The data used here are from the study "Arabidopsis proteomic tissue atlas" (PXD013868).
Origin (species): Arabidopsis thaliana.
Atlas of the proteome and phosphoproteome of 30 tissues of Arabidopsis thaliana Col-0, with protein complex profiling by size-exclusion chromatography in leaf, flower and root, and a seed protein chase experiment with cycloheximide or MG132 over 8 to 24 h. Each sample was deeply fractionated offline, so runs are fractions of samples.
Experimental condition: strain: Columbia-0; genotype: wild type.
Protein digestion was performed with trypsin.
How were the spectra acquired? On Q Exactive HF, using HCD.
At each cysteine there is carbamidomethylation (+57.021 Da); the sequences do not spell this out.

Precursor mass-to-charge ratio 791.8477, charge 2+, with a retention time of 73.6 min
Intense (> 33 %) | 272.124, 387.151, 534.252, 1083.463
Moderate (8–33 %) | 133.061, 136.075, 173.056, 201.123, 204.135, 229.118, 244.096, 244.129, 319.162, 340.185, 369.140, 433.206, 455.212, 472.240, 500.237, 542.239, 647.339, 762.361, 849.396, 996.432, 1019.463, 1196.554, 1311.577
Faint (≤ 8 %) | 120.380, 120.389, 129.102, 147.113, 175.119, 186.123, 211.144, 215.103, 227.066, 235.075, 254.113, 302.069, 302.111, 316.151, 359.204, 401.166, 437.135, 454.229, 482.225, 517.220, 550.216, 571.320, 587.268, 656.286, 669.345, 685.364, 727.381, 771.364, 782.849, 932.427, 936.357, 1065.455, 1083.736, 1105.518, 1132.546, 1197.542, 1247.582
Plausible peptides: {"DGVDISM[Oxidation]SDITNDGK": 0.99}
Explained intensity: 84%; Backbone bonds with an ion: 13 of 14; Order not shown by the fragments: D1-G2
Explained peaks:
- 129.102: y1-18
- 147.113: y1
- 173.056: b2
- 186.123: y2-18
- 201.123: internal IS
- 204.135: y2
- 215.103: internal VD
- 229.118: internal DI
- 235.075: internal SM[Oxidation]
- 244.129: a3
- 254.113: b3-18
- 272.124: b3
- 316.151: internal DIS
- 319.162: y3
- 369.140: b4-18
- 387.151: b4
- 433.206: y4
- 437.135: internal SM[Oxidation]SD
- 472.240: a5
- 482.225: b5-18
- 500.237: b5
- 517.220: y5-17
- 534.252: y5
- 542.239: y10^2
- 587.268: b6
- 647.339: y6
- 656.286: y12^2
- 762.361: y7
- 782.849: p-18^2
- 849.396: y8
- 932.427: y9-64
- 936.357: b9
- 996.432: y9
- 1019.463: y10-64
- 1065.455: y10-18
- 1083.463: y10
- 1132.546: y11-64
- 1196.554: y11
- 1247.582: y12-64
- 1311.577: y12